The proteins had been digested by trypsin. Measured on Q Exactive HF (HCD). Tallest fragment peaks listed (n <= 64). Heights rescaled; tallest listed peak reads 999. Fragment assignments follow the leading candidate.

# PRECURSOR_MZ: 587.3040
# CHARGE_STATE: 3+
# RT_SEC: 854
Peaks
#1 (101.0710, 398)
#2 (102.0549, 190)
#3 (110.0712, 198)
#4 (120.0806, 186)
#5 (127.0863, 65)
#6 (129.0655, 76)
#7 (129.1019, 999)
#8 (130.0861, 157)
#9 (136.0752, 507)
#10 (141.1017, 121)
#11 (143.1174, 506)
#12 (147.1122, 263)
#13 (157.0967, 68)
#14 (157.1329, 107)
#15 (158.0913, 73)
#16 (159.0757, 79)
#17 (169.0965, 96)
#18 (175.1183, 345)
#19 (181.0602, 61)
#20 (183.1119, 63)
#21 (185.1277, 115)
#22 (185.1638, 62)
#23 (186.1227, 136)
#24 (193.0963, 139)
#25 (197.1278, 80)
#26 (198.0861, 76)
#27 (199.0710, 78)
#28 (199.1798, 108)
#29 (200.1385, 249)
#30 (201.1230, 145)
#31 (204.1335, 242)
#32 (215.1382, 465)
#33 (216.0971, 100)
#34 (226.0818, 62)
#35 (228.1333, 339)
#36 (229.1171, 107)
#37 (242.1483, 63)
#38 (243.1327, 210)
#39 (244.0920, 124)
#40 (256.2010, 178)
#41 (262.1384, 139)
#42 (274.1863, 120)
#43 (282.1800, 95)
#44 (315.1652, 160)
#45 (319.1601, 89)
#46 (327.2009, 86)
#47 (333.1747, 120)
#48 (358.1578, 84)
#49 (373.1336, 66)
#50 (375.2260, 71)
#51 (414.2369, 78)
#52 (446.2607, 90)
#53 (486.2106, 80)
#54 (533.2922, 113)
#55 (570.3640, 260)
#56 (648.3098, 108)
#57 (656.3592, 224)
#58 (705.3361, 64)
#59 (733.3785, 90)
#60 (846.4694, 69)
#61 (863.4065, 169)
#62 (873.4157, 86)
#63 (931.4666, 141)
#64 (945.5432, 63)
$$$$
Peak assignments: y1 +K (147.1122); y2 +D (262.1384); y3 +L (375.2260); y5 +GT (533.2922); y6 +D (648.3098); y8 +SQ (863.4065); b3 +(cam)-LKD (414.2369); b5 +LE (656.3592); y1-H2O (129.1019); y1-NH3 (130.0861); b2-NH3 (282.1800); b2-H2O(2+) (141.1017); a1 (143.1174); immonium Q (101.0710); immonium E (102.0549)
Proposed peptides:
* (cam)-LKDLEIQSQDGTLDK: likely